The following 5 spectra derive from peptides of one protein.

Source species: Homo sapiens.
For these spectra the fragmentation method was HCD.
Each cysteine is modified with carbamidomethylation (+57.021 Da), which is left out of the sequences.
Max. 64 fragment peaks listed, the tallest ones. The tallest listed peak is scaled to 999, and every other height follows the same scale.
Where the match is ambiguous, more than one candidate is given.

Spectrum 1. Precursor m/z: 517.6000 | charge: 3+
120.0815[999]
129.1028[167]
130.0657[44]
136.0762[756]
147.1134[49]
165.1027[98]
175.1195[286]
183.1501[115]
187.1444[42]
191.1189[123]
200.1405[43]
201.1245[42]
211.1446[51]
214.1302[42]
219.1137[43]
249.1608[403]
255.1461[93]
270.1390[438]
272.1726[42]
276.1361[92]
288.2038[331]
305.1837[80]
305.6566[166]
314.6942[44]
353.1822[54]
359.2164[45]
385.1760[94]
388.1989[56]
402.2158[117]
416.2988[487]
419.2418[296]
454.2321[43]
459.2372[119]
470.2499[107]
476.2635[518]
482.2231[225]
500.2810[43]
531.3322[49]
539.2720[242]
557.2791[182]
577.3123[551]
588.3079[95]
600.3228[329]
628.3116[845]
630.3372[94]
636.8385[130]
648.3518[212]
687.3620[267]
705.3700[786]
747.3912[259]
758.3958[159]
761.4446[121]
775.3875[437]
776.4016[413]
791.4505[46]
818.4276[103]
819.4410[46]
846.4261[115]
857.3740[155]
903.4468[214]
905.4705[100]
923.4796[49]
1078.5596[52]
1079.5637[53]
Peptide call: RGQQSAFAGATGPFR, 0.98
Ions assigned: 120.0815 is immonium F, 175.1195 is y1, 191.1189 is internal-AF-CO, 214.1302 is b2, 219.1137 is internal-AF, 270.1390 is b5-H2O++, 276.1361 is internal-FAG, 305.6566 is b6-H2O++, 388.1989 is b7++, 402.2158 is y3-NH3, 419.2418 is y3, 459.2372 is y4-NH3, 470.2499 is b4, 476.2635 is y4, 539.2720 is b5-H2O, 557.2791 is b5, 577.3123 is y5, 600.3228 is a6, 628.3116 is b6, 630.3372 is y6-H2O, 648.3518 is y6, 687.3620 is y7-H2O, 705.3700 is y7, 747.3912 is a7, 758.3958 is y8-H2O, 775.3875 is b7, 776.4016 is y8, 818.4276 is a8, 846.4261 is b8, 903.4468 is b9, 905.4705 is y9-H2O, 923.4796 is y9

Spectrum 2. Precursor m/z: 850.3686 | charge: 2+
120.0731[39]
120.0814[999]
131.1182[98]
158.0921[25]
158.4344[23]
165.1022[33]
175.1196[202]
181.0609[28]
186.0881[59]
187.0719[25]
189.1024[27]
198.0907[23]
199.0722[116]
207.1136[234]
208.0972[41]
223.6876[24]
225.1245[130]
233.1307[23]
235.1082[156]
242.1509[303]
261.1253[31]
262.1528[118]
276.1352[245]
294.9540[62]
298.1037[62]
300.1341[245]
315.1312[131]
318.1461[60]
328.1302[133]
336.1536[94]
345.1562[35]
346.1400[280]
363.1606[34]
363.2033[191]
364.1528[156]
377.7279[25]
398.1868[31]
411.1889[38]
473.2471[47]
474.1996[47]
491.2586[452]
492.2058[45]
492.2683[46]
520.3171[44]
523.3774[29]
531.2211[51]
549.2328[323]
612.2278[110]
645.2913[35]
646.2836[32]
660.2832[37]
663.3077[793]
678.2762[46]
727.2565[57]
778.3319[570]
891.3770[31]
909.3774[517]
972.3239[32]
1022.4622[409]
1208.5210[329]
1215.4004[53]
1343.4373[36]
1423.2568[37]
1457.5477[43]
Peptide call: [+42.0106]-SSFQGELMDGDQTSR, 0.99
Ions assigned: 120.0814 is immonium F, 158.0921 is y1-NH3, 175.1196 is y1, 186.0881 is internal-QG, 187.0719 is internal-GE, 199.0722 is b2-H2O, 207.1136 is internal-SF-CO, 235.1082 is internal-SF, 262.1528 is y2, 276.1352 is internal-FQ, 315.1312 is internal-QGE, 336.1536 is a3, 346.1400 is b3-H2O, 363.2033 is y3, 364.1528 is b3, 473.2471 is y4-H2O, 474.1996 is b4-H2O, 491.2586 is y4, 492.2058 is b4, 531.2211 is b5-H2O, 549.2328 is b5, 645.2913 is y6-H2O, 646.2836 is y6-NH3, 660.2832 is y12-NH3++, 663.3077 is y6, 678.2762 is b6, 778.3319 is y7, 909.3774 is y8, 1022.4622 is y9, 1208.5210 is y11

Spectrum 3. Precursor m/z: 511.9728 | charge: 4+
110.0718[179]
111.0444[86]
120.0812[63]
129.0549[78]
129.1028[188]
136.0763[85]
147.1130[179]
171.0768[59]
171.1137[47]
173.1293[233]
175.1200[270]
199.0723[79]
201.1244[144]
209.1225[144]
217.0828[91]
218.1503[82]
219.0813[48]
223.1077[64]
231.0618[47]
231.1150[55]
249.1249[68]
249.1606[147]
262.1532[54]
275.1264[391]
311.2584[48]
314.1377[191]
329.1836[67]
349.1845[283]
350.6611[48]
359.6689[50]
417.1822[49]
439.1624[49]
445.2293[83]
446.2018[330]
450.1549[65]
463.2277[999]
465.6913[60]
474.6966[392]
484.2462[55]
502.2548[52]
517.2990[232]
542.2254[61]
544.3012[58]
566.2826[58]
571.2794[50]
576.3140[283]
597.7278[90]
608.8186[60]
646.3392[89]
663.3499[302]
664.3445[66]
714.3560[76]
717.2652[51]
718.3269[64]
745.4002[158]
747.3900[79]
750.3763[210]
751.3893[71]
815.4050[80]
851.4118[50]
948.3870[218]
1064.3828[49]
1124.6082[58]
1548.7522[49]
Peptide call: HHGLGSEDDMDTSSLNSSR, 0.99
Ions assigned: 110.0718 is immonium H, 171.1137 is internal-GL, 173.1293 is internal-SL-CO, 175.1200 is y1, 199.0723 is internal-SE-H2O, 201.1244 is internal-SL, 217.0828 is internal-SE, 231.0618 is internal-DD, 262.1532 is y2, 275.1264 is b2, 314.1377 is b3-H2O, 349.1845 is y3, 350.6611 is b7-H2O++, 359.6689 is b7++, 417.1822 is b8++, 445.2293 is b4, 446.2018 is y4-NH3, 463.2277 is y4, 465.6913 is b9-H2O++, 474.6966 is b9++, 484.2462 is b5-H2O, 502.2548 is b5, 571.2794 is b6-H2O, 576.3140 is y5, 597.7278 is b11++, 663.3499 is y6, 718.3269 is b7, 750.3763 is y7, 948.3870 is b9

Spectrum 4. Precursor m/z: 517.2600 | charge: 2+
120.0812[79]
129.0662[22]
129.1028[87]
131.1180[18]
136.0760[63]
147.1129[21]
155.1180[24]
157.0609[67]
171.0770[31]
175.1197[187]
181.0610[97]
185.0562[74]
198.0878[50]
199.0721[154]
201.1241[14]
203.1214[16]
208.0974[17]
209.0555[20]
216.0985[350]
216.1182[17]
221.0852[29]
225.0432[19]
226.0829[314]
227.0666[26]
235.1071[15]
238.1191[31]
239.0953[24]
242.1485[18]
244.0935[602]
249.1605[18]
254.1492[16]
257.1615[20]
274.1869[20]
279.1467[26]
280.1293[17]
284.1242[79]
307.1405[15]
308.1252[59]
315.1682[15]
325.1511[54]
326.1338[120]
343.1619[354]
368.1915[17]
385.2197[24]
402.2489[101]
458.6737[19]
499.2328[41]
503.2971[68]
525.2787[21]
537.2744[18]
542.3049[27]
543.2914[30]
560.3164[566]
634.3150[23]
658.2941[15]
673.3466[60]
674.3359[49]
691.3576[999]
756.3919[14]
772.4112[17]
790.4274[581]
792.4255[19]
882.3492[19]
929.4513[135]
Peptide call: NEVMGTGAVR, 0.99
Ions assigned: 129.0662 is internal-GA, 175.1197 is y1, 216.0985 is a2, 226.0829 is b2-H2O, 227.0666 is b2-NH3, 244.0935 is b2, 257.1615 is y2-NH3, 274.1869 is y2, 315.1682 is a3, 325.1511 is b3-H2O, 326.1338 is b3-NH3, 343.1619 is b3, 385.2197 is y4-NH3, 402.2489 is y4, 503.2971 is y5, 542.3049 is y6-H2O, 543.2914 is y6-NH3, 560.3164 is y6, 673.3466 is y7-H2O, 674.3359 is y7-NH3, 691.3576 is y7, 772.4112 is y8-H2O, 790.4274 is y8

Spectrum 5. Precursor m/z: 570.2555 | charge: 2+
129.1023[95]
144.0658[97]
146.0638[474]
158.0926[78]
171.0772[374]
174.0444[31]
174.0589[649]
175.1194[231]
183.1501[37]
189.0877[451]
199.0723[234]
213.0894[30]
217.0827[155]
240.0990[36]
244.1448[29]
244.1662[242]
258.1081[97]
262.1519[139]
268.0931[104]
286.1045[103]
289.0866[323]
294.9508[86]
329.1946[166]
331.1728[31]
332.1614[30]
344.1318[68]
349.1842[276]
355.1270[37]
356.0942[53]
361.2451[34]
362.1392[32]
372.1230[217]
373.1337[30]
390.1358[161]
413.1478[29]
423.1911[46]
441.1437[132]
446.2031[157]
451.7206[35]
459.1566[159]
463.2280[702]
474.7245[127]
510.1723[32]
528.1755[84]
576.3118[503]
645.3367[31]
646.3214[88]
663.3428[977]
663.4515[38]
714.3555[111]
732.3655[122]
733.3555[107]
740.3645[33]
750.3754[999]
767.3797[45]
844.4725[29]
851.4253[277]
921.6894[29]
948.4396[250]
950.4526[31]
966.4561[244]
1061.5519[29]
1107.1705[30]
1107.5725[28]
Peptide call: [+42.0106]-MDTSSLNSSR, 0.99
Ions assigned: 146.0638 is a1, 158.0926 is y1-NH3, 171.0772 is internal-TS-H2O, 174.0589 is b1, 175.1194 is y1, 189.0877 is internal-TS, 199.0723 is internal-DT-H2O, 217.0827 is internal-DT, 262.1519 is y2, 289.0866 is b2, 331.1728 is y3-H2O, 332.1614 is y3-NH3, 349.1842 is y3, 362.1392 is a3, 372.1230 is b3-H2O, 390.1358 is b3, 446.2031 is y4-NH3, 459.1566 is b4-H2O, 463.2280 is y4, 474.7245 is y9-H2O++, 576.3118 is y5, 645.3367 is y6-H2O, 646.3214 is y6-NH3, 663.3428 is y6, 732.3655 is y7-H2O, 733.3555 is y7-NH3, 750.3754 is y7, 851.4253 is y8, 948.4396 is y9-H2O, 966.4561 is y9

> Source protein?
E3 ubiquitin-protein ligase RNF34 (RNF34, Q969K3).

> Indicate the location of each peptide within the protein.
NEVMGTGAVR (17-26), RGQQSAFAGATGPFR (26-40), HHGLGSEDDMDTSSLNSSR (150-168), MDTSSLNSSR (159-168), SSFQGELMDGDQTSR (191-205).

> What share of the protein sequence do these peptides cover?
The peptides include 58 of the 372 residues of the protein (16%).